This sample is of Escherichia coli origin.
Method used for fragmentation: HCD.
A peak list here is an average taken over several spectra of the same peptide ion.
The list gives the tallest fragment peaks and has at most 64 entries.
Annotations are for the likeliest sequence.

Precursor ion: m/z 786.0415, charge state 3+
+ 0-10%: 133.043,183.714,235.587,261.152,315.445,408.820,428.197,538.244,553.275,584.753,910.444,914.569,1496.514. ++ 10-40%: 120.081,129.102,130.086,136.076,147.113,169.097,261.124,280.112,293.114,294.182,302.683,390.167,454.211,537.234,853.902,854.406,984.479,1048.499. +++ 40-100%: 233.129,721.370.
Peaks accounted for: 233.129 a2; 721.370 y6; 261.124 b2; 454.211 y3; 390.167 b3; 294.182 y2; 136.076 Imm-Y; 147.113 y1; 120.081 Imm-F; 854.406 y15^2+ M+1; 853.902 y15^2+; 537.234 b4; 1048.499 y18^2+; 129.102 y1-H2O; 130.086 y1-NH3; 293.114 int. YE; 169.097 int. PA; 553.275 y4; 910.444 y16^2+; 428.197 int. PAVC[Carbamidomethyl]; 133.043 Imm-C(cam)
Plausible peptides:
#1 PYEFIC[Carbamidomethyl]TGRPDEGIPAVC[Carbamidomethyl]FK (0.90)
Mods: carbamidomethylation on C6 and carbamidomethylation on C18
Explained intensity: 76%
Backbone bonds with an ion: 9 of 19
Residues whose order the peaks leave open: P1-Y2, C6-I14, P15-A16